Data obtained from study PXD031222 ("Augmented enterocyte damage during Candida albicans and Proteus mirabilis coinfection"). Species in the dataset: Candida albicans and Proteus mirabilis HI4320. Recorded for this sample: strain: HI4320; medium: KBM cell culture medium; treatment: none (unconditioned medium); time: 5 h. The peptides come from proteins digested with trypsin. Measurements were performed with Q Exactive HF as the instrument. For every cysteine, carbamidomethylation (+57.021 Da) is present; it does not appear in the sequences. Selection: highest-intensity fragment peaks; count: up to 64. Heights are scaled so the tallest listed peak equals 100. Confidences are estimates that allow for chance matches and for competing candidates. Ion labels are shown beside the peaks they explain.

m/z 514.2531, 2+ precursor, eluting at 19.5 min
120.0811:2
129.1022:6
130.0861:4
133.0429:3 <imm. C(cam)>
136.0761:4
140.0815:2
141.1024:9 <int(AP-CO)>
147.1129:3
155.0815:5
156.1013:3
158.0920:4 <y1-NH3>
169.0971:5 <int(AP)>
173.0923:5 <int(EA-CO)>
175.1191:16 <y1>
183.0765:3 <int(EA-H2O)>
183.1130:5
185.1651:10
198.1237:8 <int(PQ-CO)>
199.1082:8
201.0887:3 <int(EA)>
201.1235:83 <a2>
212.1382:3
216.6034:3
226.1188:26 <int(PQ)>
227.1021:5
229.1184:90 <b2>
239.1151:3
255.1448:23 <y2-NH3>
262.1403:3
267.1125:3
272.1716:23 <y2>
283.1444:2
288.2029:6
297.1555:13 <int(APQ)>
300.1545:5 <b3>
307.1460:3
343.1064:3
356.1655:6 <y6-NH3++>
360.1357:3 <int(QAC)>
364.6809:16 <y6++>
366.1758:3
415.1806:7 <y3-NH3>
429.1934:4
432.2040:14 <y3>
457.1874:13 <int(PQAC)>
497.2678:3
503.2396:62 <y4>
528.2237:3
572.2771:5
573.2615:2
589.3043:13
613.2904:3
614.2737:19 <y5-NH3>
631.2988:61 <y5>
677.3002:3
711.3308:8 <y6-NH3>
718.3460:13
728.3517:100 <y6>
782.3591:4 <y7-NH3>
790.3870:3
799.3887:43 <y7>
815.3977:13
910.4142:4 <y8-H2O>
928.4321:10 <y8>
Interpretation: VEAPQACPR
Match confidence: 99%
PTMs: only the fixed ones
Elemental formula: C42H70N14O14S
Theoretical neutral mass: 1026.4917 Da
Matched intensity: 82%
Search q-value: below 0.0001
From protein: Phenylalanine--tRNA ligase beta subunit (pheT, B4ETL1)
Observed mass: 1026.492 Da
Order taken from the database: none